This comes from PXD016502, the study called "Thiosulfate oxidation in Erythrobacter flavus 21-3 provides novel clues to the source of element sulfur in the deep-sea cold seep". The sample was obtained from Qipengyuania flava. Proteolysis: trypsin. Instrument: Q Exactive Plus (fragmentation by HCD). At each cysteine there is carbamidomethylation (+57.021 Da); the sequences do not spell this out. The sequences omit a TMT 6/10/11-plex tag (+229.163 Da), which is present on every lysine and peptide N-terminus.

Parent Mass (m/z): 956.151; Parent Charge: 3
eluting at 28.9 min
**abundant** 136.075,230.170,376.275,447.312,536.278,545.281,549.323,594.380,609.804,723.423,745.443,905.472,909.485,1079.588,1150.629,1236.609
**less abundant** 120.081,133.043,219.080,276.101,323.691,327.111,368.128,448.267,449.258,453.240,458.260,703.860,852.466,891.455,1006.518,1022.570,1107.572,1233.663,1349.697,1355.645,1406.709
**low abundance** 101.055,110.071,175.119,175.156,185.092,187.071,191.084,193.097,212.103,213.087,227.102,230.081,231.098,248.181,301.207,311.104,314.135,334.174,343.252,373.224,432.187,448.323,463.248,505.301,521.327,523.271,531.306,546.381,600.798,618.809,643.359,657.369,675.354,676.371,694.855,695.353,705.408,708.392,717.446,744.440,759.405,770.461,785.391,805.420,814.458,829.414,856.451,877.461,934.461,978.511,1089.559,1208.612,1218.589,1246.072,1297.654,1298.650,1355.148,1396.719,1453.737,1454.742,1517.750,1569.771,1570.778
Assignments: 120.081 = imm. F, 133.043 = imm. C(cam), 136.075 = imm. Y, 187.071 = int. GE, 191.084 = int. M(ox)A-28, 213.087 = int. TE-18, 219.080 = int. M(ox)A, 230.170 = intact tag, 231.098 = int. TE, 276.101 = int. M(ox)AG, 301.207 = b1, 311.104 = int. YM(ox), 334.174 = int. LGY, 368.128 = int. GYM(ox), 376.275 = y1, 447.312 = y2, 521.327 = a3, 549.323 = b3, 594.380 = y3, 705.408 = y4-18, 717.446 = a5, 723.423 = y4, 745.443 = b5, 852.466 = y5, 905.472 = b6, 909.485 = y6, 1006.518 = b7, 1022.570 = y7, 1079.588 = y8, 1089.559 = b8-18, 1107.572 = b8, 1150.629 = y9, 1208.612 = a9, 1218.589 = b9-18, 1233.663 = y10-64, 1236.609 = b9, 1297.654 = y10, 1298.650 = y10 13C, 1349.697 = b10, 1396.719 = y11-64, 1406.709 = b11, 1517.750 = y12, 1569.771 = b12, 1570.778 = b12 13C
What it could be:
* AFTPVCTTELGYM(ox)AGLGEEFAK 99%
Modified residues: oxidation on M13
Chemical formula: C123[13C]8H202N26[15N]2O39S2
Theoretical neutral mass: 2865.4334 Da
Bonds covered: 19 of 21
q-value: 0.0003
Protein: Peroxiredoxin (D0Y83_08840, A0A222EWY7)
Protein positions: 40-61
Protein's organism: Qipengyuania flava
Order not fixed by the main ion series: F2-T3, P4-V5